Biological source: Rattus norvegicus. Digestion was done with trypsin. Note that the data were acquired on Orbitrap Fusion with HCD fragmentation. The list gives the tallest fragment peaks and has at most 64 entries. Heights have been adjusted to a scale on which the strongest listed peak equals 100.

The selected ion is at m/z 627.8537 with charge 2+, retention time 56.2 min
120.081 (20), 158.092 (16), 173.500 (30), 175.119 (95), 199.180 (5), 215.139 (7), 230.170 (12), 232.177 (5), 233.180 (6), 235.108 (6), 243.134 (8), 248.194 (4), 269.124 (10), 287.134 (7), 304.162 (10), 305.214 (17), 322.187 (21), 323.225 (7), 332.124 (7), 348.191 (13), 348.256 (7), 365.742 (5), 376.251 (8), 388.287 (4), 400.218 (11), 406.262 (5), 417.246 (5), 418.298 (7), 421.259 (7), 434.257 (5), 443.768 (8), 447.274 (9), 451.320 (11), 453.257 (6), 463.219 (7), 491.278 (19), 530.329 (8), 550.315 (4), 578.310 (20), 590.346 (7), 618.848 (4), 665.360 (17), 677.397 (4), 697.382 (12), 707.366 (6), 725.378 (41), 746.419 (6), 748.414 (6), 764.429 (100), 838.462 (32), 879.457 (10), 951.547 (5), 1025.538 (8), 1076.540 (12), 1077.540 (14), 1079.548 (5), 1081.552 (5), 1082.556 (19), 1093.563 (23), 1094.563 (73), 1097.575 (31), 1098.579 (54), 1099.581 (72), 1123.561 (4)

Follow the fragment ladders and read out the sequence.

A neutral mass of 1253.693 Da follows from the precursor at m/z 627.8537 with charge 2+.

y series from the C-terminal end, starting value H2O + H+ (19.018):
y1 175.119: +156.101 = R
y2 304.162: +129.043 = E
y3 417.246: +113.084 = L/I
y4 530.329: +113.083 = L/I
y5 677.397: +147.068 = F
y6 764.429: +87.032 = S
y7 879.457: +115.028 = D
What is left from the last y ion to MH+: 375.24 = A with the terminal +304.21

Reading the b ions from the N-terminus, with a proton (1.007) as the start:
b1 376.251: +375.244 = A with the terminal +304.21
b2 491.278: +115.027 = D
b3 578.310: +87.032 = S
b4 725.378: +147.068 = F
b5 838.462: +113.084 = L/I
b6 951.547: +113.085 = L/I
From the last b ion up to MH+ less water: 285.14 = a gap that could be E + R, or V + W

The peptide (tmtpro)-ADSFLLER is the match, with a theoretical mass of 1253.694 Da. Note that the steps do not separate L from I.

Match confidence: 0.99
Fragment matches:
mz,ion
120.08,immonium F
158.09,y1-NH3
175.12,y1
215.14,internal LE-CO
235.11,internal SF
243.13,internal LE
287.13,y2-NH3
304.16,y2
305.21,whole tag
348.19,internal SFL
348.26,a1
376.25,b1
400.22,y3-NH3
417.25,y3
463.22,internal DSFL
491.28,b2
530.33,y4
550.32,a3
578.31,b3
618.85,parent-H2O++
677.40,y5
697.38,a4
707.37,b4-H2O
725.38,b4
746.42,y6-H2O
764.43,y6
838.46,b5
879.46,y7
951.55,b6